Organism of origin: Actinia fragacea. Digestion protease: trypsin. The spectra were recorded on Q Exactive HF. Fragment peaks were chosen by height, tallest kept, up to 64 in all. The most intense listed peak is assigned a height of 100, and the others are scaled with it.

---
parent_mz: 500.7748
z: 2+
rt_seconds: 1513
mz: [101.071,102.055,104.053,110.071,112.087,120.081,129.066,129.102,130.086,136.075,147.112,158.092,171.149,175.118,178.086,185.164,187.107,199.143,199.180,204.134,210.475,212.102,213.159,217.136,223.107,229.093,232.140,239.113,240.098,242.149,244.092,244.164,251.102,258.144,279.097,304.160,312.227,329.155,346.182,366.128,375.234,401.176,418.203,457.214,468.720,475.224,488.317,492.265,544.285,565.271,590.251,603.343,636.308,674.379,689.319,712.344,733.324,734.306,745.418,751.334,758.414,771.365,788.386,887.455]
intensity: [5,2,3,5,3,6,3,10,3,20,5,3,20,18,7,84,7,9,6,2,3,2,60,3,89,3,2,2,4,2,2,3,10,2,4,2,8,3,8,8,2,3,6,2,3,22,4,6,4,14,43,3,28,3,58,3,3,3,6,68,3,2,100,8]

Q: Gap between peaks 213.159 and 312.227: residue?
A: The spacing of 99.068 matches valine (V), whose residue mass is 99.068.

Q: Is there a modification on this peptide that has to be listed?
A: No, none.

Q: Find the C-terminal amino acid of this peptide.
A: Arginine, i.e. R.

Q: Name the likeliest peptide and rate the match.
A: LVVVDENGR
How sure: very high

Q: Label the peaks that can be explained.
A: 102.06 is immonium E, 112.09 is immonium R-NH3, 158.09 is y_1-NH3, 171.15 is internal VV-CO, 175.12 is y_1, 185.16 is a_2, 199.14 is internal VV, 213.16 is b_2, 232.14 is y_2, 244.09 is internal EN, 312.23 is b_3, 329.16 is y_3-NH3, 346.18 is y_3, 457.21 is y_4-H2O, 475.22 is y_4, 590.25 is y_5, 689.32 is y_6, 771.37 is y_7-NH3, 788.39 is y_7, 887.46 is y_8